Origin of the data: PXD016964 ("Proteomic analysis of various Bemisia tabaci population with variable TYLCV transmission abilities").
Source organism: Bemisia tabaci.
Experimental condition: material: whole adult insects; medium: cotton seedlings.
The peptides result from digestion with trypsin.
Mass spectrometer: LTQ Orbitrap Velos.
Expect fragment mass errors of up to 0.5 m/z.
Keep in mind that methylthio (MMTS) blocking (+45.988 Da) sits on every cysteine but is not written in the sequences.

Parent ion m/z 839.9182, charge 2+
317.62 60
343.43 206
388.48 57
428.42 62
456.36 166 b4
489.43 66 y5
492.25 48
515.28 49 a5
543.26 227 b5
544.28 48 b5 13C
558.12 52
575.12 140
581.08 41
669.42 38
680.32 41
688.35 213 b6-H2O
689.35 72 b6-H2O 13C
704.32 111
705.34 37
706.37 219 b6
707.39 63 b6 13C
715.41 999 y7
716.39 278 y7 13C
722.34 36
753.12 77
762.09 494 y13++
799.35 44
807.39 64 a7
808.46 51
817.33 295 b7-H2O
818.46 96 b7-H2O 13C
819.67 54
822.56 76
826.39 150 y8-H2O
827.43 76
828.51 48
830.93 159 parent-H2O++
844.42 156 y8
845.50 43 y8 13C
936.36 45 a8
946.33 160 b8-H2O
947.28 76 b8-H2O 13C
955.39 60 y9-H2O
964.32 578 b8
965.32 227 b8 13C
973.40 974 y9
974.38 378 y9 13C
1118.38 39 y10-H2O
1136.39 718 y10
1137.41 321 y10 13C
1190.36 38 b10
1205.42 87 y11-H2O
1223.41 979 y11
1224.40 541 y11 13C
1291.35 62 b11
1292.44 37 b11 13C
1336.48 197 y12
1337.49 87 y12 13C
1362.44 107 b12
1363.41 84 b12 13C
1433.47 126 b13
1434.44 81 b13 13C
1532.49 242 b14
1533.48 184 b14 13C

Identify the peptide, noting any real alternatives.
#1 GVWISYEEPETAAVK (0.99)